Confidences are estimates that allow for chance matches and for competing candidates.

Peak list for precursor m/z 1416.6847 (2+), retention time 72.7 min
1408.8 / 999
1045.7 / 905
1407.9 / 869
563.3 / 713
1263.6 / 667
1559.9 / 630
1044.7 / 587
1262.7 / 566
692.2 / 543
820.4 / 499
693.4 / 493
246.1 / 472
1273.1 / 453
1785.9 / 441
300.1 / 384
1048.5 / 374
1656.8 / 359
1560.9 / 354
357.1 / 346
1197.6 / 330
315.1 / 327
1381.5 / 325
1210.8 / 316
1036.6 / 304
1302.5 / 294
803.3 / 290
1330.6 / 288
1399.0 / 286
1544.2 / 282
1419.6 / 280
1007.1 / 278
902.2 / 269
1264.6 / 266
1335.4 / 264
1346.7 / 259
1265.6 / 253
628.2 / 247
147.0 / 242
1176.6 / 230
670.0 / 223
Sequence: AVIESEN[+0.9840]SAERDQLLENLQEGMEVK
Match probability: 0.90
Chemical formula: C117H194N32O47S; Calculated mass: 2831.3495 Da; Matched intensity: 38%; Bond coverage: 10 of 24
Matched peaks:
m/z 1407.9: precursor-18^2
m/z 563.3: y5
m/z 692.2: y6
m/z 820.4: y7
m/z 246.1: y2
m/z 1785.9: b16
m/z 1656.8: b15
m/z 357.1: y3-18
m/z 1381.5: y24^2
m/z 1210.8: y21^2
m/z 1302.5: b12
m/z 803.3: a8 or y7-17
m/z 1007.1: b18^2
m/z 147.0: y1
m/z 1176.6: y10

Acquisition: The proteins had been digested by trypsin. For these measurements the instrument was Orbitrap Fusion and fragmentation was done by HCD. Fragment m/z values are accurate only to about 0.5.